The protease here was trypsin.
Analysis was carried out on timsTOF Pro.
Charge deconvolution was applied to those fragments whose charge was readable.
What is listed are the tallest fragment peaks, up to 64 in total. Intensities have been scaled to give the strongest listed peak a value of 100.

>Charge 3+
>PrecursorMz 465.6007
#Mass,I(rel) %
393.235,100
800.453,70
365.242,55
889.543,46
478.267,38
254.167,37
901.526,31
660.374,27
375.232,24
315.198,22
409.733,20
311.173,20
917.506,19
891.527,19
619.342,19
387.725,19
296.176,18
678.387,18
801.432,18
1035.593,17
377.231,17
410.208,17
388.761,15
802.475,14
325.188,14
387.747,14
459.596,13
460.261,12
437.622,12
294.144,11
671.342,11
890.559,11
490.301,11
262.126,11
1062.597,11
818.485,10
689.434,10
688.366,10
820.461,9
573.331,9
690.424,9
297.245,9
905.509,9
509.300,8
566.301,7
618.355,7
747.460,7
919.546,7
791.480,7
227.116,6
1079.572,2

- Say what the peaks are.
  y3 315.20
int PQV 325.19
a3 365.24
b3-H2O 375.23
b3 393.24
b7++ 409.73
precursor-H2O+++ 459.60
y4 478.27
b5 618.36
y6-H2O 660.37
y6 678.39
int PQVTVY 688.37
b7-H2O 800.45
b7-NH3 801.43
y8 905.51
b9-H2O 1062.60

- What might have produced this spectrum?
  - RVHPQVTVYPAK	almost certain

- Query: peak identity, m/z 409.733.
  The m/z 409.733 peak is b7++, meaning the first 7 residues (RVHPQVT), charge 2+.